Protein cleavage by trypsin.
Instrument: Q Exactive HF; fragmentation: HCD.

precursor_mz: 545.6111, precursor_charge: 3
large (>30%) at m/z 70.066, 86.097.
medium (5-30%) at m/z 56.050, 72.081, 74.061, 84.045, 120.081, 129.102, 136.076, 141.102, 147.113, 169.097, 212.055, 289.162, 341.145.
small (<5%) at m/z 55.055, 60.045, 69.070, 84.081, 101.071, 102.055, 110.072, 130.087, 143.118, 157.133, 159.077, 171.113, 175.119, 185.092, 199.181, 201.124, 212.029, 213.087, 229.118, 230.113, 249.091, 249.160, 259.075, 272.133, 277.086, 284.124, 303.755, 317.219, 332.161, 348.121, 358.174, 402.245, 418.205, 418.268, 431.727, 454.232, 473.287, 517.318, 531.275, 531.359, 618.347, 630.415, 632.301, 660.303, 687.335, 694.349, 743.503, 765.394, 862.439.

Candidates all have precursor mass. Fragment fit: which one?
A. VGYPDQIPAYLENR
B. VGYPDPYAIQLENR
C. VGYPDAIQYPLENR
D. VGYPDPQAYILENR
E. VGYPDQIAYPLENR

Option A. How many b and y ions does each candidate match? 8 for A, 3 for B, 3 for C, 3 for D and 6 for E.

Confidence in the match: 99%
Assigned peaks: 70.066 immonium P, 72.081 immonium V, 84.045 immonium E-H2O, 86.097 immonium L/I, 101.071 immonium Q, 102.055 immonium E, 129.102 a2, 136.076 immonium Y, 141.102 int(PA-CO), 169.097 int(PA), 175.119 y1, 185.092 int(PD-CO), 213.087 int(PD), 272.133 y2-NH3, 289.162 y2, 332.161 int(PAY), 341.145 int(PDQ), 418.205 y3, 431.727 y7^2+, 454.232 int(PDQI), 632.301 a6, 660.303 b6, 694.349 y5, 765.394 y6, 862.439 y7